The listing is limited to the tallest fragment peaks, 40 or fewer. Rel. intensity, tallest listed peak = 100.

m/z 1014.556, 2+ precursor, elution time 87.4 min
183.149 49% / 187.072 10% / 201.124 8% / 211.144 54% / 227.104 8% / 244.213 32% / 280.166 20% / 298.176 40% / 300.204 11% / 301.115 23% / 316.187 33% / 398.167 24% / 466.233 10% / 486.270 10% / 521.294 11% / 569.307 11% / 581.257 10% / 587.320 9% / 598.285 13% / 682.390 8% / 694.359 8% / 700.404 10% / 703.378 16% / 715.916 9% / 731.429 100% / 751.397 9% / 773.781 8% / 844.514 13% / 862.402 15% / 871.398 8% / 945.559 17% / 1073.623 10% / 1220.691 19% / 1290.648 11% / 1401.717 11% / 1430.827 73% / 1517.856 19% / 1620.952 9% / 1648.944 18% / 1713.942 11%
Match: DANPLSPIFQTIPISSISK (0.99)
Mods: none
Formula: C92H150N22O29
Theoretical neutral mass: 2027.0939 Da
Matched intensity: 70%
Cleavages seen: 11 of 18
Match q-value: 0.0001
Taxon: Entamoeba histolytica
Residues the ladder does not order: D1-A2, P7-I8, P13-I14, S15-K19
Fragment annotation: 183.149 -> int PL-CO; 187.072 -> b2; 201.124 -> int LS; 211.144 -> int PL; 280.166 -> int PLS-H2O; 298.176 -> int PLS; 301.115 -> b3; 398.167 -> b4; 486.270 -> int PIFQ; 521.294 -> y5; 581.257 -> b6-NH3; 587.320 -> int PIFQT; 598.285 -> b6; 700.404 -> int PIFQTI; 715.916 -> y13 2+; 731.429 -> y7; 844.514 -> y8; 945.559 -> y9; 1073.623 -> y10; 1220.691 -> y11; 1430.827 -> y13; 1517.856 -> y14

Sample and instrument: The sample was sourced from Entamoeba histolytica HM-1:IMSS. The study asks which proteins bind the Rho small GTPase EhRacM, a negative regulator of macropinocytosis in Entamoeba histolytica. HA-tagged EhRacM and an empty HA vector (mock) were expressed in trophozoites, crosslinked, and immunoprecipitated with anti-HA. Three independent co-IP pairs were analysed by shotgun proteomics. Conditions of this sample: strain: HM-1:IMSS; material: trophozoites; genotype: HA-EhRacM overexpression; treatment: DSP crosslinking; medium: BIS medium; extract: anti-HA co-immunoprecipitation eluate. The digestion used trypsin. MS instrument: Orbitrap Fusion Lumos.